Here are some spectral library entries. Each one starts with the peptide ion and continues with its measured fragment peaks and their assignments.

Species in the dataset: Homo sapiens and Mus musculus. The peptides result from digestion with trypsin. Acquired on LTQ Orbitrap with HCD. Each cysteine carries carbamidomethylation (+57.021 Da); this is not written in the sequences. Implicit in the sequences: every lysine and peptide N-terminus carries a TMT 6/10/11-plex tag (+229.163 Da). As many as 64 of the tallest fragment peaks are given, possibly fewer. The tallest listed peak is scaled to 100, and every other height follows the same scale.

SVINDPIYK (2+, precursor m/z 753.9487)
110.071 7
120.080 4
136.075 8 imm(Y)
173.149 3
175.118 8
175.156 11
178.347 23
178.353 8
183.149 4 PI-CO internal
188.159 14
210.087 8
211.144 4 PI internal
212.102 3
219.153 3
230.170 100 intact tag
238.082 13
248.180 8
272.171 8
289.207 11 a1
317.202 41 b1
327.130 4 NDP internal
331.217 8
359.212 15
376.275 44 y1
382.216 10
385.150 4
388.275 22 a2
393.234 3
398.259 5 b2-H2O
413.184 4
416.270 42 b2
445.261 7
463.307 3
473.256 15
484.258 4
501.358 6 a3
512.253 4
523.344 12
529.353 18 b3
539.337 35 y2
554.277 5
570.308 6
592.352 12
622.411 7
643.396 15 b4
652.420 6 y3
662.317 3
686.438 6
722.756 3
723.091 4
741.398 4 b5-NH3
749.473 80 y4
758.422 67 b5
840.483 3
855.475 5 b6
864.501 6 y5
885.433 4
937.537 11
940.564 4 a7
968.557 5 b7
978.543 7 y6
1034.588 13
1091.628 3 y7
1349.763 14
P(correct): 99%

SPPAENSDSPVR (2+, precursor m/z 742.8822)
110.071 13
147.696 4
157.097 6
158.092 7 y1-NH3
169.097 7
169.133 12
173.149 7
175.119 37 y1
176.159 9
176.166 4
178.345 5
178.352 9
185.092 6
186.153 7
188.159 9
188.166 4
197.128 8
229.093 5
230.170 100 intact tag
248.180 6
257.160 4 y2-NH3
266.150 7 PPA internal
287.191 7
289.207 24 a1
298.139 6 PAE internal
317.202 26 b1
342.130 5
354.213 15 y3-NH3
371.240 9 y3
376.275 26
384.244 4
395.192 9 PPAE internal
402.245 5
428.261 5
441.245 5 y4-NH3
458.272 68 y4
582.345 7 b4
585.284 4
602.371 6
603.373 26
614.241 5 PAENSD internal
700.426 84
711.293 12
711.386 6 b5
774.373 8 y7
775.375 10
798.325 4
799.327 4
904.417 6
974.451 5 y9
975.455 11
1027.490 4 b8
1028.492 9
1071.503 9 y10
1072.507 25
1115.525 4
1151.544 8
1152.532 6
1168.556 7 y11
1169.559 32
1256.590 10
1310.605 5
1327.625 15
1330.634 9
P(correct): 99%